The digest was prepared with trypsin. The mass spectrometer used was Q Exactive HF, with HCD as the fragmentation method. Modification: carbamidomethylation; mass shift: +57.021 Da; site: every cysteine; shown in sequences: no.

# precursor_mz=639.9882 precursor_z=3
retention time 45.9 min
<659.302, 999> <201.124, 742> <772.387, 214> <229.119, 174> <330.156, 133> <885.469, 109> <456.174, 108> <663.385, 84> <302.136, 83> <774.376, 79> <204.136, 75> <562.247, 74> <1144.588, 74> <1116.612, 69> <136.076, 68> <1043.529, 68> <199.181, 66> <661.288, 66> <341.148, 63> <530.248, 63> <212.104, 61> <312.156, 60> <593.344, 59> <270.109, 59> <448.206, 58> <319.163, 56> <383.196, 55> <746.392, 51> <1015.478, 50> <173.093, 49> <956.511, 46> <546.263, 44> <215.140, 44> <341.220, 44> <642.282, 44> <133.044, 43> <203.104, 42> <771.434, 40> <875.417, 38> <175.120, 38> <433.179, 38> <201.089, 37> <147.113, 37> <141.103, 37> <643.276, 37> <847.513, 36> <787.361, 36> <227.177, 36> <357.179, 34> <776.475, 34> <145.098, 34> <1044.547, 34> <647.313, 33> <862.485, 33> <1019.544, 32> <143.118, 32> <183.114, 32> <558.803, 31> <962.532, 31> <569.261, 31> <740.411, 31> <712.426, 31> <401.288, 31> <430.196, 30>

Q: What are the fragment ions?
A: int TA-CO = 145.098, y1 = 147.113, int TA = 173.093, int LL-CO = 199.181, int AE = 201.089, a2 = 201.124, y2 = 204.136, int PN = 212.104, int IT = 215.140, int LL = 227.177, b2 = 229.119, y3-NH3 = 302.136, b3-H2O = 312.156, y3 = 319.163, y6++ = 330.156, int PNE = 341.148, b4-H2O = 383.196, y4-H2O = 430.196, int TAEM = 433.179, y4 = 448.206, int PNEN(deam) = 456.174, b5 = 530.248, y5 = 562.247, y6-NH3 = 642.282, b6-H2O = 643.276, y6 = 659.302, b6 = 661.288, y7 = 772.387, b7 = 774.376, b8 = 875.417, y8 = 885.469, y9 = 956.511, b10-H2O = 1015.478, y10 = 1043.529, y11 = 1144.588

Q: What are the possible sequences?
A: DITAEMLTSALLPNEN(deam)GK (99%)

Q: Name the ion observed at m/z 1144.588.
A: m/z 1144.588 is assigned as y11, that is, the last 11 residues (TSALLPNENGK), charge 1+.

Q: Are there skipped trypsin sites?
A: It has none.

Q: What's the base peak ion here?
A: m/z 659.302 is due to y6, that is, the last 6 residues (PNENGK), charge 1+.